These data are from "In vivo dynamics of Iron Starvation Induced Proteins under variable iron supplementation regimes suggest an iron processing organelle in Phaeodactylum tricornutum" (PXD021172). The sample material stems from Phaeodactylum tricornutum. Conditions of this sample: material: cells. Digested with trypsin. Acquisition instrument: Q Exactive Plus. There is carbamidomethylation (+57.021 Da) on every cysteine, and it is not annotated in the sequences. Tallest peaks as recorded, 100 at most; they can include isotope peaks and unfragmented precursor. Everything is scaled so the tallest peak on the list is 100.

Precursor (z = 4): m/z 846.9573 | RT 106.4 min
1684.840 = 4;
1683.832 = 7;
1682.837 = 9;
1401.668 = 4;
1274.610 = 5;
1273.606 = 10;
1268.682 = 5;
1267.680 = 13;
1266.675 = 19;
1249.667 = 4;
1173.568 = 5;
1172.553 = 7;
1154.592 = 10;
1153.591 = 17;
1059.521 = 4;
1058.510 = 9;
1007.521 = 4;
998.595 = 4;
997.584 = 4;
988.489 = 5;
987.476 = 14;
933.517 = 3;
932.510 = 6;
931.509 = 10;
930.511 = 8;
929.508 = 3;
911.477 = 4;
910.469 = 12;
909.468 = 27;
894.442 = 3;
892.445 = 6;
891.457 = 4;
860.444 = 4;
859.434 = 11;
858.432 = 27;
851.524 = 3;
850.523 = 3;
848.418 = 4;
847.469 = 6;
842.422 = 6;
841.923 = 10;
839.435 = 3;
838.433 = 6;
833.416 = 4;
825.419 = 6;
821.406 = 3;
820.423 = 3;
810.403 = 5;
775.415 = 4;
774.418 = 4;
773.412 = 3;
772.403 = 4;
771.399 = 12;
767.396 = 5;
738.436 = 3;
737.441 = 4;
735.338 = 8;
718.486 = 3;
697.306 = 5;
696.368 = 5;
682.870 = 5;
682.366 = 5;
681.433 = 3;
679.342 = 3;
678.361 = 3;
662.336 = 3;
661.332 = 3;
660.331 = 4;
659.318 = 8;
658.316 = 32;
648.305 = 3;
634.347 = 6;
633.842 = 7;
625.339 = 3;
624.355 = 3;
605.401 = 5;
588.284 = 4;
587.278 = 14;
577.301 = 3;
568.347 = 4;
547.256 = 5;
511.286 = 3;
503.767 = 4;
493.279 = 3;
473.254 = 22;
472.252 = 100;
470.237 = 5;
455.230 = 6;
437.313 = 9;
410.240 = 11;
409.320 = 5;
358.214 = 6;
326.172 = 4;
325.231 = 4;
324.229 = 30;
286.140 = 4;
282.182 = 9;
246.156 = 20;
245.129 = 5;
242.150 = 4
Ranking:
1. LVDNPLDAAPFLPLLLPALQTNAESIADPEAR (confidence 99%)
PTMs: none
Organism: Phaeodactylum tricornutum
Precursor neutral mass: 3383.800 Da
Order not shown by the fragments: L1-D7, P10-F11, P13-L16, P17-L19, P29-E30, A31-R32
Fragment assignments: 242.150 int. LQ, 245.129 int. PF, 246.156 y2, 282.182 int. LPA, 324.229 int. LPL, 325.231 int. LPL 13C, 326.172 int. PLD, 358.214 int. PFL, 410.240 int. PALQ, 437.313 int. LPLL, 455.230 y4-17, 472.252 y4, 473.254 y4 13C, 511.286 int. PALQT, 568.347 int. PFLPL, 587.278 y5, 588.284 y5 13C, 605.401 int. PLLLPA, 658.316 y6, 659.318 y6 13C, 681.433 int. PFLPLL, 767.396 b7, 771.399 y7, 772.403 y7 13C, 773.412 y7 13C2, 820.423 b8-18, 821.406 b8-17, 833.416 y16-17^2+, 838.433 b8, 839.435 b8 13C, 841.923 y16^2+, 842.422 y16^2+ 13C, 858.432 y8, 859.434 y8 13C, 860.444 y8 13C2, 891.457 b9-18, 892.445 b9-17, 909.468 b9, 910.469 b9 13C, 911.477 b9 13C2, 987.476 y9, 1058.510 y10, 1059.521 y10 13C, 1153.591 b11, 1154.592 b11 13C, 1172.553 y11, 1266.675 b12, 1267.680 b12 13C, 1268.682 b12 13C2, 1273.606 y12, 1274.610 y12 13C, 1401.668 y13, 1682.837 y16, 1683.832 y16 13C, 1684.840 y16 13C2